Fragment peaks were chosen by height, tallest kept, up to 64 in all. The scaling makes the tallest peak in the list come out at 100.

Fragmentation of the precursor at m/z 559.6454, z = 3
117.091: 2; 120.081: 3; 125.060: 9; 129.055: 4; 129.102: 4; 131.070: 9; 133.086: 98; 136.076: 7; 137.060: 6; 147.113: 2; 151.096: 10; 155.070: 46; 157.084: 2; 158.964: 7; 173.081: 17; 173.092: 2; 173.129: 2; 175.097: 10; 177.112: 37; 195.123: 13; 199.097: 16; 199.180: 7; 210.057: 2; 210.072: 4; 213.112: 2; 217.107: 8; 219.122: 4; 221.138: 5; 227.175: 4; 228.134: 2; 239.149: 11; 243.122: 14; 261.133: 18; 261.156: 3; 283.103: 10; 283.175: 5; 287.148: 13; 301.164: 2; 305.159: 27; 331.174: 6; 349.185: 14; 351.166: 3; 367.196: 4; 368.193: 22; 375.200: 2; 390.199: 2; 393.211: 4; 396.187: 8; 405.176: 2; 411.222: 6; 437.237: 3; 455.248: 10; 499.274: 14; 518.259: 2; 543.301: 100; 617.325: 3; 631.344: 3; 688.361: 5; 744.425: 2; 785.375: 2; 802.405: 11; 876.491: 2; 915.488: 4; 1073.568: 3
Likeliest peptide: ILTAYSILNANLENK (prob. 90%)
Mods: none
Molecular formula: C75H125N19O24
Calculated mass: 1675.9145 Da
Precursor error: -0.1 ppm
Share of listed intensity explained: 9%
Bonds covered: 8 of 14
Source protein: Putative membrane protein (NCAV_0243, A0A2K5AP76)
Residues: 231-245
Neutral mass: 1675.914 Da
Residues whose order the peaks leave open: T3-I7, N11-L12
Ions assigned:
117.091: 2 <?>; 120.081: 3 <?>; 125.060: 9 <?>; 129.055: 4 <?>; 129.102: 4 <y1-H2O>; 131.070: 9 <?>; 133.086: 98 <?>; 136.076: 7 <imm(Y)>; 137.060: 6 <?>; 147.113: 2 <y1>; 151.096: 10 <?>; 155.070: 46 <?>; 157.084: 2 <?>; 158.964: 7 <?>; 173.081: 17 <?>; 173.092: 2 <?>; 173.129: 2 <?>; 175.097: 10 <?>; 177.112: 37 <?>; 195.123: 13 <?>; 199.097: 16 <?>; 199.180: 7 <a2>; 210.057: 2 <?>; 210.072: 4 <?>; 213.112: 2 <?>; 217.107: 8 <?>; 219.122: 4 <?>; 221.138: 5 <?>; 227.175: 4 <b2>; 228.134: 2 <?>; 239.149: 11 <?>; 243.122: 14 <?>; 261.133: 18 <?>; 261.156: 3 <y2>; 283.103: 10 <?>; 283.175: 5 <?>; 287.148: 13 <?>; 301.164: 2 <?>; 305.159: 27 <?>; 331.174: 6 <?>; 349.185: 14 <?>; 351.166: 3 <?>; 367.196: 4 <?>; 368.193: 22 <?>; 375.200: 2 <?>; 390.199: 2 <y3>; 393.211: 4 <?>; 396.187: 8 <?>; 405.176: 2 <?>; 411.222: 6 <?>; 437.237: 3 <?>; 455.248: 10 <?>; 499.274: 14 <?>; 518.259: 2 <?>; 543.301: 100 <?>; 617.325: 3 <y5>; 631.344: 3 <b6-H2O>; 688.361: 5 <y6>; 744.425: 2 <b7-H2O>; 785.375: 2 <y7-NH3>; 802.405: 11 <y7>; 876.491: 2 <?>; 915.488: 4 <y8>; 1073.568: 3 <?>

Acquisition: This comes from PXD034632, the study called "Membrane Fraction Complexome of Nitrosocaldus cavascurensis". Taxon: Candidatus Nitrosocaldus cavascurensis. The sample: material: cell membrane fraction; medium: freshwater medium with 1 mM ammonium chloride and 1 mM pyruvate; setting: bioreactor batch culture at 68 °C, pH 7.0; extract: n-dodecyl-beta-D-maltoside solubilized membrane proteins, blue-native PAGE gel bands. The proteins underwent trypsin digestion. Which instrument? Q Exactive HF. Fragments with a clear isotope pattern were recalculated as singly charged ions.